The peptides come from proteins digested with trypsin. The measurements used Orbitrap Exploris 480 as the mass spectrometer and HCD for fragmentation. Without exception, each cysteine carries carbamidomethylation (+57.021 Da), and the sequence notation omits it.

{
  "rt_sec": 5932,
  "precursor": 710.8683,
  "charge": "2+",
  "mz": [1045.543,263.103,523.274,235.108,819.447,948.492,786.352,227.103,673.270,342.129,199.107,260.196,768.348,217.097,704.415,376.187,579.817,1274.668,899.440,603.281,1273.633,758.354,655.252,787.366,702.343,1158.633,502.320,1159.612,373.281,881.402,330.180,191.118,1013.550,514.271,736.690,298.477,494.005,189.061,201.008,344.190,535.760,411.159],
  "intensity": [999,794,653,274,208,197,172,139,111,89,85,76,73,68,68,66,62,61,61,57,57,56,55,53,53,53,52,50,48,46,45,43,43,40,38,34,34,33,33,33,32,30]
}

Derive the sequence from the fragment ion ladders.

The uncharged mass of the precursor at m/z 710.8683 (2+) is 1419.722 Da.

Reading the y ions from the C-terminus, with water plus a proton (19.018) as the start:
y2 260.196: +241.178 = possibly K + L/I
y3 373.281: +113.085 = L/I
y4 502.320: +129.039 = E
y6 704.415: +202.095 = possibly A + M, or T + T
y7 819.447: +115.032 = D
y8 948.492: +129.045 = E
y9 1045.543: +97.051 = P
y10 1158.633: +113.090 = L/I
Beyond the last y ion, up to the whole peptide (MH+): 262.10 = possibly D + F, or M + M

Series: b; read from: N-terminus; start: a proton (1.007):
b2 263.103: +262.096 = possibly D + F, or M + M
b3 376.187: +113.084 = L/I

Sequence with mass gaps: [262.096]LPED[202.095]EL[241.178]. L stands for leucine or isoleucine, which have the same mass.

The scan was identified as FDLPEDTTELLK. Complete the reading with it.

262.096: FD, 262.095 by calculation
202.095: TT, 202.095 by calculation
241.178: LK, 241.179 by calculation
Whole peptide: calculated 1419.713 Da, measured 1419.722.

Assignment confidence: good
Peak annotations:
y2: 260.196
y3: 373.281
y4: 502.320
y6: 704.415
y7: 819.447
y8: 948.492
y9: 1045.543
y9++: 523.274
y10: 1158.633
y10++: 579.817
b2: 263.103
b3: 376.187
y9-H2O++: 514.271
a2: 235.108
p-NH3++: 702.343
internal PE-CO: 199.107
internal PE: 227.103
internal PED: 342.129
internal PEDTTE: 673.270